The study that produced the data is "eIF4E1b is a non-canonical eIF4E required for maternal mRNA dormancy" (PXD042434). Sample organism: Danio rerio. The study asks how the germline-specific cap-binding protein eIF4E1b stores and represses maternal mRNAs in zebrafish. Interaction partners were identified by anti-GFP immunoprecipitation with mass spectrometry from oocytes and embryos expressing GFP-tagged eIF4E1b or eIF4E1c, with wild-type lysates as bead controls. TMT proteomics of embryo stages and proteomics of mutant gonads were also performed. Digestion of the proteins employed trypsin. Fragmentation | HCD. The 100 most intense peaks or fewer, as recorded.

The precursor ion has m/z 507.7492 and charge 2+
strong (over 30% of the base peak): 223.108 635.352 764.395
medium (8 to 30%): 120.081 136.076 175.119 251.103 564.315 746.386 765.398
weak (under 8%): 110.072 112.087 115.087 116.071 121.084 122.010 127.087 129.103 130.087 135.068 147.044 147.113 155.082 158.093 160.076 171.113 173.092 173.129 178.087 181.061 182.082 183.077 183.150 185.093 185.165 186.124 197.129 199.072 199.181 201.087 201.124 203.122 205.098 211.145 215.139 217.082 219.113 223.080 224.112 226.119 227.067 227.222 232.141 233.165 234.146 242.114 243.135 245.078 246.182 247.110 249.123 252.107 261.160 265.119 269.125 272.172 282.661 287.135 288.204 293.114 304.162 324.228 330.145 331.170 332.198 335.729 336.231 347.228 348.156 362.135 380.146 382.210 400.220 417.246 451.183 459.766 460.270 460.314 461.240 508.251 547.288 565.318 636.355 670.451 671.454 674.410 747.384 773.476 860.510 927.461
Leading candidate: SYEAFLER
Conf.: firm
Modified residues: none
Calculated monoisotopic mass: 1013.4818 Da
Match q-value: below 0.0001
Stretches of unproven order: none
Fragment assignments: imm R-NH3 = 112.087, imm F = 120.081, imm F M+1 = 121.084, imm Y = 136.076, y1-NH3 = 158.093, int. EA-CO = 173.092, y1 = 175.119, int. EA-H2O = 183.077, int. EA = 201.087, int. LE-CO = 215.139, int. AF = 219.113, a2 = 223.108, a2 M+1 = 224.112, int. FL-CO = 233.165, int. LE = 243.135, b2 = 251.103, b2 M+1 = 252.107, int. FL = 261.160, int. YE-CO = 265.119, y4(2+) = 282.661, y2-NH3 = 287.135, int. YE = 293.114, y2 = 304.162, int. EAF-H2O = 330.145, int. AFL = 332.198, int. EAF = 348.156, b3-H2O = 362.135, b3 = 380.146, y3-NH3 = 400.220, y3 = 417.246, b4 = 451.183, int. EAFL = 461.240, y4-NH3 = 547.288, y4 = 564.315, y4 M+1 = 565.318, y5 = 635.352, y5 M+1 = 636.355, y6-H2O = 746.386, y6-H2O M+1 = 747.384, y6 = 764.395, y6 M+1 = 765.398, y7 = 927.461